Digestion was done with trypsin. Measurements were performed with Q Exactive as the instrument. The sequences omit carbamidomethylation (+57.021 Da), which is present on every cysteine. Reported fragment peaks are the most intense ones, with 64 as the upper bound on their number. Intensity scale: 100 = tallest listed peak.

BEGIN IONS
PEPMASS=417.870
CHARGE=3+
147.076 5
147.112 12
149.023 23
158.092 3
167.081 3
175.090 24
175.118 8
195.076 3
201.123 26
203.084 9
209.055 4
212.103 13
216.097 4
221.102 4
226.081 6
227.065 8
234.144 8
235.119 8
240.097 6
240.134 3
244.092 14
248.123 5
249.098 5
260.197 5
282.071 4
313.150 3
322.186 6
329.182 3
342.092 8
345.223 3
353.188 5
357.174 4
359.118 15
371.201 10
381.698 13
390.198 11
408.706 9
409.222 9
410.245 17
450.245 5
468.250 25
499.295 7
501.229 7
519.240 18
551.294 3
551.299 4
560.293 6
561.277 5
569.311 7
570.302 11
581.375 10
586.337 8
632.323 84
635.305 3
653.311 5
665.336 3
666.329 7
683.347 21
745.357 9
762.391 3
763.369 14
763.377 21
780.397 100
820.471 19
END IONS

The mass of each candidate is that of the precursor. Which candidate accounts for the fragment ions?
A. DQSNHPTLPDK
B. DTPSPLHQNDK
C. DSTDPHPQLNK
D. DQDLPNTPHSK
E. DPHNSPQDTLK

D - DQDLPNTPHSK.

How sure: firm, 99%
Marked peaks:
- 147.112: y1
- 212.103: int. PN
- 216.097: a2
- 226.081: b2-H2O
- 227.065: b2-NH3
- 234.144: y2
- 235.119: int. PH
- 244.092: b2
- 313.150: int. PNT
- 342.092: b3-NH3
- 353.188: y3-H2O
- 357.174: int. QDL
- 359.118: b3
- 371.201: y3
- 381.698: y7-H2O^2+
- 450.245: y4-H2O
- 468.250: y4
- 551.294: y5-H2O
- 569.311: y5
- 665.336: y6-H2O
- 666.329: y6-NH3
- 683.347: y6
- 762.391: y7-H2O
- 763.377: y7-NH3
- 780.397: y7